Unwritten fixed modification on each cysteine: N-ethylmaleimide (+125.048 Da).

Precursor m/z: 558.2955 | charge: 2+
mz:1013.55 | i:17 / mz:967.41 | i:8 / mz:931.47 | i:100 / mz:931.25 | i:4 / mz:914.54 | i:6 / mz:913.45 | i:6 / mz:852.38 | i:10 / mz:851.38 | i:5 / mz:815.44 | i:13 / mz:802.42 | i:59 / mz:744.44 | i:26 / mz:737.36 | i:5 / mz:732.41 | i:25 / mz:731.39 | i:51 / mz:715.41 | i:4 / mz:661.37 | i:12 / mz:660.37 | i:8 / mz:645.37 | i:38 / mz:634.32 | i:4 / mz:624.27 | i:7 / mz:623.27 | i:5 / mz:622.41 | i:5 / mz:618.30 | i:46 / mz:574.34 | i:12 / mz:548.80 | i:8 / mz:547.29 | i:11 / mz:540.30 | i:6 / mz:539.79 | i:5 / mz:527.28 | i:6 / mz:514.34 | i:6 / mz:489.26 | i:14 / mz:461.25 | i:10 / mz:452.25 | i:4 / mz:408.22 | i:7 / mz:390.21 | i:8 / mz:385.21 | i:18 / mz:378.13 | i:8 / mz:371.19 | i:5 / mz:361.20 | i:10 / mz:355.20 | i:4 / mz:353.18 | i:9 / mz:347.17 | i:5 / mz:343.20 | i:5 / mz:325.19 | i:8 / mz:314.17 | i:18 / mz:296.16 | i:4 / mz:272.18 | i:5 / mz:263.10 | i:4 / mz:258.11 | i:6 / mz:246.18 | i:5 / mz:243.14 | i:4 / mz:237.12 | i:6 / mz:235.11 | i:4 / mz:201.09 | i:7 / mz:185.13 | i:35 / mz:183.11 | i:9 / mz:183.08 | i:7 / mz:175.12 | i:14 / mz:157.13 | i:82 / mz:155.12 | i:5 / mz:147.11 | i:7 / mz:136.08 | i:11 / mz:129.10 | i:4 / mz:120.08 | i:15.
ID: AIEAIEQWR, 0.99
Modified residues: none | Formula: C50H78N14O15 | Error: -0.6 ppm | Share of listed intensity explained: 56% | Cleavages seen: 7 of 8 | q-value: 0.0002 | Cleavage: one end was not made by the enzyme
Fragment ions:
mz:1013.55 | i:17 | label:n/a / mz:967.41 | i:8 | label:n/a / mz:931.47 | i:100 | label:y7+ / mz:931.25 | i:4 | label:n/a / mz:914.54 | i:6 | label:n/a / mz:913.45 | i:6 | label:y7-H2O+ / mz:852.38 | i:10 | label:n/a / mz:851.38 | i:5 | label:n/a / mz:815.44 | i:13 | label:n/a / mz:802.42 | i:59 | label:y6+ / mz:744.44 | i:26 | label:n/a / mz:737.36 | i:5 | label:n/a / mz:732.41 | i:25 | label:n/a / mz:731.39 | i:51 | label:y5+ / mz:715.41 | i:4 | label:n/a / mz:661.37 | i:12 | label:n/a / mz:660.37 | i:8 | label:n/a / mz:645.37 | i:38 | label:n/a / mz:634.32 | i:4 | label:n/a / mz:624.27 | i:7 | label:n/a / mz:623.27 | i:5 | label:n/a / mz:622.41 | i:5 | label:n/a / mz:618.30 | i:46 | label:y4+ / mz:574.34 | i:12 | label:n/a / mz:548.80 | i:8 | label:n/a / mz:547.29 | i:11 | label:n/a / mz:540.30 | i:6 | label:n/a / mz:539.79 | i:5 | label:n/a / mz:527.28 | i:6 | label:n/a / mz:514.34 | i:6 | label:n/a / mz:489.26 | i:14 | label:y3+ / mz:461.25 | i:10 | label:n/a / mz:452.25 | i:4 | label:n/a / mz:408.22 | i:7 | label:n/a / mz:390.21 | i:8 | label:n/a / mz:385.21 | i:18 | label:b4+ / mz:378.13 | i:8 | label:n/a / mz:371.19 | i:5 | label:internal IEQ / mz:361.20 | i:10 | label:y2+ / mz:355.20 | i:4 | label:n/a / mz:353.18 | i:9 | label:internal IEQ-H2O / mz:347.17 | i:5 | label:n/a / mz:343.20 | i:5 | label:n/a / mz:325.19 | i:8 | label:n/a / mz:314.17 | i:18 | label:b3+ / mz:296.16 | i:4 | label:b3-H2O+ / mz:272.18 | i:5 | label:n/a / mz:263.10 | i:4 | label:n/a / mz:258.11 | i:6 | label:internal EQ / mz:246.18 | i:5 | label:n/a / mz:243.14 | i:4 | label:internal IE / mz:237.12 | i:6 | label:n/a / mz:235.11 | i:4 | label:n/a / mz:201.09 | i:7 | label:internal EA / mz:185.13 | i:35 | label:b2+ / mz:183.11 | i:9 | label:n/a / mz:183.08 | i:7 | label:internal EA-H2O / mz:175.12 | i:14 | label:y1+ / mz:157.13 | i:82 | label:a2+ / mz:155.12 | i:5 | label:n/a / mz:147.11 | i:7 | label:n/a / mz:136.08 | i:11 | label:n/a / mz:129.10 | i:4 | label:n/a / mz:120.08 | i:15 | label:n/a.

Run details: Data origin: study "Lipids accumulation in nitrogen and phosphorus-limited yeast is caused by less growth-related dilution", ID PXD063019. Species listed for the study: Yarrowia lipolytica and Rhodotorula toruloides. Recorded for this sample: strain: IFO0880; material: cells; method: label-free data-dependent acquisition, Orbitrap Fusion Lumos. Enzymatic digestion was performed using trypsin. MS/MS fragmentation: HCD.